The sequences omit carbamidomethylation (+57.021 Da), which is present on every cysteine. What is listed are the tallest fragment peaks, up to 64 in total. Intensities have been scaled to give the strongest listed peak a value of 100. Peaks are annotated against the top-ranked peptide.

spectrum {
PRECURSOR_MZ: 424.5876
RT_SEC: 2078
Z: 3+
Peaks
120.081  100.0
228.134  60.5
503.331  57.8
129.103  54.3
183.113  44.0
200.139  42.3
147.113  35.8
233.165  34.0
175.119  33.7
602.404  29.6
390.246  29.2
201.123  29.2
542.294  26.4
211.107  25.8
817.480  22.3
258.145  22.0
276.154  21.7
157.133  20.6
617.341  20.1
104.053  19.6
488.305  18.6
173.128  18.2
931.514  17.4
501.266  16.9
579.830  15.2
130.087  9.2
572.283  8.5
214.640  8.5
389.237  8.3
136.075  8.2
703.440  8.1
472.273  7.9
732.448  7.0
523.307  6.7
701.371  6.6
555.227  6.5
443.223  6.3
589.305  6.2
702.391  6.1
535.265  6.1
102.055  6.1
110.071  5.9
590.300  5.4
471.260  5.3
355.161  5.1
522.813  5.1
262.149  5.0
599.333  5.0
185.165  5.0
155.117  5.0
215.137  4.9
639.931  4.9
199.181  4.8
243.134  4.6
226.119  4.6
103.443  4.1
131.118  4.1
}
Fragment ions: 175.119 -> y1+ +R | 390.246 -> y3+ +SK | 503.331 -> y4+ +L | 602.404 -> y5+ +V | 703.440 -> y6+ +T | 817.480 -> y7+ +N | 931.514 -> y8+ +N | 522.813 -> y9++ +L | 579.830 -> y10++ +N | 228.134 -> b2+ +LN | 211.107 -> b2-NH3+ | 200.139 -> a2+ | 443.223 -> int(LNNT)
Peptide call: LNLNNTVLSKR
Assignment confidence: 99%
Chemical formula: C54H98N18O17
Calculated mass: 1270.7357 Da
Mass error: +4.1 ppm
Share of listed intensity explained: 35%
Backbone bonds with an ion: 9 of 10
Measured neutral mass: 1270.741 Da

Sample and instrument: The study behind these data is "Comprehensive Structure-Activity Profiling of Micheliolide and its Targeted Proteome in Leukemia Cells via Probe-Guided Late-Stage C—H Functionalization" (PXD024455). Organism of origin: Homo sapiens. Conditions of this sample: strain: M9-ENL1; material: cell lysate; extract: neutravidin pull-down with biotinylated micheliolide probe. The digest was prepared with trypsin. The peptide ions were fragmented by HCD; the mass spectrometer was Q Exactive Plus.